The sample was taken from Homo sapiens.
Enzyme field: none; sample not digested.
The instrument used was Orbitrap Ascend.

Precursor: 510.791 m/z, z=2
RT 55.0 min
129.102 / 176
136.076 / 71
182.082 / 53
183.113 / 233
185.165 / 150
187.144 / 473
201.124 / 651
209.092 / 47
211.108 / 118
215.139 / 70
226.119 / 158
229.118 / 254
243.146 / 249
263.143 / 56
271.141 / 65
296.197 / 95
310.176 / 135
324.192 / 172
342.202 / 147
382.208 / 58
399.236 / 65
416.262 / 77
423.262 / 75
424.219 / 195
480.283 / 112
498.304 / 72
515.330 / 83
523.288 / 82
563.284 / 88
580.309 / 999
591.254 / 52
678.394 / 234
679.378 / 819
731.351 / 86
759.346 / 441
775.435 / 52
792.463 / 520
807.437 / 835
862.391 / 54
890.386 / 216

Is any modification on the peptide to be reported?
No, none.

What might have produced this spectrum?
EVIVGVNKY
Match confidence: firm, 99%
Also possible: -

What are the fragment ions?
[(136.076, "immonium Y"), (182.082, "y1"), (201.124, "a2"), (211.108, "b2-H2O"), (229.118, "b2"), (243.146, "internal NK"), (271.141, "internal GVN"), (310.176, "y2"), (324.192, "b3-H2O"), (342.202, "b3"), (399.236, "internal GVNK"), (423.262, "b4-H2O"), (424.219, "y3"), (480.283, "b5-H2O"), (523.288, "y4"), (563.284, "y5-NH3"), (580.309, "y5"), (679.378, "y6"), (775.435, "y7-NH3"), (792.463, "y7")]

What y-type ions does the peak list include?
y1, y2, y3, y4, y5, y6 and y7.

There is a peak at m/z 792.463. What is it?
m/z 792.463 is assigned as y7, that is, the last 7 residues (IVGVNKY), charge 1+.